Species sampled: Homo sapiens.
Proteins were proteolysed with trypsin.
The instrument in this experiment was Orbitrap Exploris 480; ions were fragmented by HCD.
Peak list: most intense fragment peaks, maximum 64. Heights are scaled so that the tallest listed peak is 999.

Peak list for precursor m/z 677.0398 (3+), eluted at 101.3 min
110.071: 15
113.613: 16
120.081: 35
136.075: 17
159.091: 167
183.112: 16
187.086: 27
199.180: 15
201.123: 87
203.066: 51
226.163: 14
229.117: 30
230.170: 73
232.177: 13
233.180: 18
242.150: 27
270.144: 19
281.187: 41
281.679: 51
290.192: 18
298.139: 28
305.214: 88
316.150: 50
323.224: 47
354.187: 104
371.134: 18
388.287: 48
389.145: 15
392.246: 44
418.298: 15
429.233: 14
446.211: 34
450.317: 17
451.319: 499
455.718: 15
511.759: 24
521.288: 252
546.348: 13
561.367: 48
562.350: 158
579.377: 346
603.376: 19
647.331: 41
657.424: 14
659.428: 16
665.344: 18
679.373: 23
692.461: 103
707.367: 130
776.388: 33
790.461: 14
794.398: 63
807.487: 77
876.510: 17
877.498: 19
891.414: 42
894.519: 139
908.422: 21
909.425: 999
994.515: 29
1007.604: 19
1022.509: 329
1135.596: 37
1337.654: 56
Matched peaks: 451.319 y1 | 226.163 y1²⁺ | 579.377 y2 | 290.192 y2²⁺ | 692.461 y3 | 807.487 y4 | 894.519 y5 | 1007.604 y6 | 392.246 b1 | 521.288 b2 | 707.367 b3 | 794.398 b4 | 909.425 b5 | 1022.509 b6 | 1135.596 b7 | 1337.654 b9 | 561.367 y2-H2O | 562.350 y2-NH3 | 281.679 y2-NH3²⁺ | 790.461 y4-NH3 | 876.510 y5-H2O | 877.498 y5-NH3 | 776.388 b4-H2O | 891.414 b5-H2O | 679.373 a3 | 994.515 a6 | 183.112 LS-H2O internal | 201.123 LS internal | 203.066 SD internal | 229.117 DL internal | 242.150 LQ internal | 298.139 SDL-H2O internal | 316.150 SDL internal | 371.134 WSD-H2O internal | 389.145 WSD internal | 429.233 SDLL internal | 159.091 immonium W | 305.214 whole tag
Peptide call: [+304.2071]-SEWSDLLSDLQK[+304.2071] 0.99
Mass error: -2.4 ppm
Share of listed intensity explained: 85%
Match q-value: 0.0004
From protein: ATP-dependent 6-phosphofructokinase, muscle type (PFKM, P08237)
Protein's organism: Homo sapiens
Residues whose order the peaks leave open: none